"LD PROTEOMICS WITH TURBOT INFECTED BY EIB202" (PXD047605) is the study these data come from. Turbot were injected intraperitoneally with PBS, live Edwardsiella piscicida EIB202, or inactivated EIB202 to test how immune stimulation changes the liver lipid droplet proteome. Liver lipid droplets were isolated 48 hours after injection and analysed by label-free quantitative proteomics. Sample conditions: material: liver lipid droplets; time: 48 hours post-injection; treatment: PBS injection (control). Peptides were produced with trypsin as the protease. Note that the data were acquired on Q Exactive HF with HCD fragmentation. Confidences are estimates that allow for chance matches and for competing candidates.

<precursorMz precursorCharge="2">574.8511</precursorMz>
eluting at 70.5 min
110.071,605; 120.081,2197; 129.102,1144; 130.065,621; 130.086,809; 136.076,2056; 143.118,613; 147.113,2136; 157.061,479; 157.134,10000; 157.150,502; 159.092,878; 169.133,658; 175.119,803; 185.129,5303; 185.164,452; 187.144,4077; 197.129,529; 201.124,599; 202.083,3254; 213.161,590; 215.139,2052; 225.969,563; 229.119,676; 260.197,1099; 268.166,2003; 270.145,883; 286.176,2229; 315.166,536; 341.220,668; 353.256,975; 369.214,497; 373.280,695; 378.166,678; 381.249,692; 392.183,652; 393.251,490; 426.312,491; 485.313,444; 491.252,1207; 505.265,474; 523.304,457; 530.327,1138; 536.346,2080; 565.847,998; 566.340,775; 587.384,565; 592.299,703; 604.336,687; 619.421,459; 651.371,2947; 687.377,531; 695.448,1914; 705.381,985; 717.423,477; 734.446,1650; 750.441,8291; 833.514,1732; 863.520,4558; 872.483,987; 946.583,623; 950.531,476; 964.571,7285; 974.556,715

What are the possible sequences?
ALTLVDYLIK
Confidence: near certain

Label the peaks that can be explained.
129.102: y1-H2O | 130.086: y1-NH3 | 136.076: imm(Y) | 147.113: y1 | 157.134: a2 | 185.129: b2 | 185.164: int(LV-CO) | 187.144: int(LT-CO) | 197.129: int(LT-H2O) | 213.161: int(LV) | 215.139: int(LT) | 260.197: y2 | 268.166: b3-H2O | 286.176: b3 | 373.280: y3 | 378.166: int(VDY) | 381.249: b4-H2O | 392.183: int(DYL) | 491.252: int(LVDY) | 505.265: int(DYLI) | 530.327: y9-H2O 2+ | 536.346: y4 | 565.847: p-H2O 2+ | 566.340: p-NH3 2+ | 651.371: y5 | 750.441: y6 | 863.520: y7 | 964.571: y8

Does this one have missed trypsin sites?
No, none.

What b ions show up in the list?
b2 and b3.